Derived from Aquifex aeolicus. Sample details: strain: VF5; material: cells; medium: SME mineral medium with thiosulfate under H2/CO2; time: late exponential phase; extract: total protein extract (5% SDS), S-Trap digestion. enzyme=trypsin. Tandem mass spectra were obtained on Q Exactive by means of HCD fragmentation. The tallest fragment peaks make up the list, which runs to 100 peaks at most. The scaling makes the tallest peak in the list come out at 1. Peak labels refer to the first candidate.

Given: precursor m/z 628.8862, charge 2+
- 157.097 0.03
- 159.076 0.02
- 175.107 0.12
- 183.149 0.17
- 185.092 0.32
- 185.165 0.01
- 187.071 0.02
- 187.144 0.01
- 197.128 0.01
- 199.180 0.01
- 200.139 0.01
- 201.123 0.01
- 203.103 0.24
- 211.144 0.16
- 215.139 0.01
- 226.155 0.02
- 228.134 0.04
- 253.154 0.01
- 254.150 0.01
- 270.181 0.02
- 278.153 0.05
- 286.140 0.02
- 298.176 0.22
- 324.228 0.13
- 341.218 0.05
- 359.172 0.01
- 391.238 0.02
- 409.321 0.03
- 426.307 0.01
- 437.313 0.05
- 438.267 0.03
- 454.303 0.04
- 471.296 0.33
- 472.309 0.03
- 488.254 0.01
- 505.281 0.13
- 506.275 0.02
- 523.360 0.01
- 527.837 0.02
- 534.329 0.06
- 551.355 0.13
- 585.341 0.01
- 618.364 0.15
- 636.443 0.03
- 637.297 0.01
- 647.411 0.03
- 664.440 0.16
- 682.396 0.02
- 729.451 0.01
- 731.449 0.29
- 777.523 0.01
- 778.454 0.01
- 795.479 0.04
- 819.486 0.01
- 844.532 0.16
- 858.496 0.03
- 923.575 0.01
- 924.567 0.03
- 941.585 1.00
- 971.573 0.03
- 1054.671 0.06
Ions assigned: 175.107 -> a2, 183.149 -> internal-IP-CO, 185.092 -> b2-H2O, 187.144 -> internal-TI-CO, 197.128 -> internal-TI-H2O, 200.139 -> internal-IN-CO, 203.103 -> b2, 211.144 -> internal-IP, 215.139 -> internal-TI, 228.134 -> internal-IN, 278.153 -> y2, 298.176 -> b3-H2O, 324.228 -> internal-IPL, 341.218 -> internal-LIN, 359.172 -> internal-NIM, 391.238 -> y3, 437.313 -> internal-IPLL, 454.303 -> internal-LLIN, 471.296 -> y8 2+, 488.254 -> y4-NH3, 505.281 -> y4, 527.837 -> y9 2+, 551.355 -> internal-PLLIN, 618.364 -> y5, 664.440 -> internal-PLLINI, 731.449 -> y6, 844.532 -> y7, 924.567 -> y8-NH3, 941.585 -> y8, 1054.671 -> y9
Interpretation: TTIPLLINIMK
Certainty: 0.99
PTMs: none; Formula: C58H105N13O15S; Calculated monoisotopic mass: 1255.7574 Da; Share of listed intensity explained: 86%; Cleavages seen: 8 of 10; Measured neutral mass: 1255.758 Da; Order not shown by the fragments: M10-K11